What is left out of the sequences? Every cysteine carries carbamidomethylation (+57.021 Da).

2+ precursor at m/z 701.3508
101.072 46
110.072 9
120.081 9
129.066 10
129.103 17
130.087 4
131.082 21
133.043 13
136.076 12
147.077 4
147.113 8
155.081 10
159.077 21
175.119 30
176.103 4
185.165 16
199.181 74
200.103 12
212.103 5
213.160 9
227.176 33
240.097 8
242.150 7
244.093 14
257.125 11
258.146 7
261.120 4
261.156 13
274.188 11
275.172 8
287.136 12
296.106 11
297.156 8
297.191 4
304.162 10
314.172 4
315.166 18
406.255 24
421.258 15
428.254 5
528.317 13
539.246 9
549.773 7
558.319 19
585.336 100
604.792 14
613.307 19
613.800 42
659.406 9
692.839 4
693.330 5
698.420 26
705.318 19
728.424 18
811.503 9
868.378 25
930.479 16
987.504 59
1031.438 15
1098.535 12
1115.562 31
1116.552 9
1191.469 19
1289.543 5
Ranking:
- SAQQGSDGLHFVR	99%
Modifications: none
Calculated mass: 1400.6797 Da
Intensity explained: 38%
Bonds covered: 9 of 12
Protein match: WD repeat-containing protein 62 (WDR62, O43379)
Organism: Homo sapiens
Matched peaks:
101.072 46 Q immonium
110.072 9 H immonium
120.081 9 F immonium
129.066 10 ?
129.103 17 ?
130.087 4 ?
131.082 21 a2
133.043 13 ?
136.076 12 ?
147.077 4 ?
147.113 8 ?
155.081 10 ?
159.077 21 b2
175.119 30 y1
176.103 4 ?
185.165 16 ?
199.181 74 ?
200.103 12 ?
212.103 5 ?
213.160 9 ?
227.176 33 ?
240.097 8 ?
242.150 7 ?
244.093 14 ?
257.125 11 ?
258.146 7 ?
261.120 4 ?
261.156 13 ?
274.188 11 y2
275.172 8 ?
287.136 12 b3
296.106 11 ?
297.156 8 ?
297.191 4 ?
304.162 10 ?
314.172 4 ?
315.166 18 ?
406.255 24 ?
421.258 15 y3
428.254 5 ?
528.317 13 ?
539.246 9 ?
549.773 7 y10-NH3^2
558.319 19 y4
585.336 100 ?
604.792 14 ?
613.307 19 y11-H2O^2
613.800 42 y11-NH3^2
659.406 9 ?
692.839 4 p-NH3^2
693.330 5 ?
698.420 26 ?
705.318 19 ?
728.424 18 y6
811.503 9 ?
868.378 25 ?
930.479 16 y8
987.504 59 y9
1031.438 15 ?
1098.535 12 y10-NH3
1115.562 31 y10
1116.552 9 ?
1191.469 19 ?
1289.543 5 ?

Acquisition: The sample originates from Homo sapiens. Sample details: material: cell line; strain: IGROV1CP. Proteins were cut into peptides with trypsin. MS/MS fragmentation: HCD.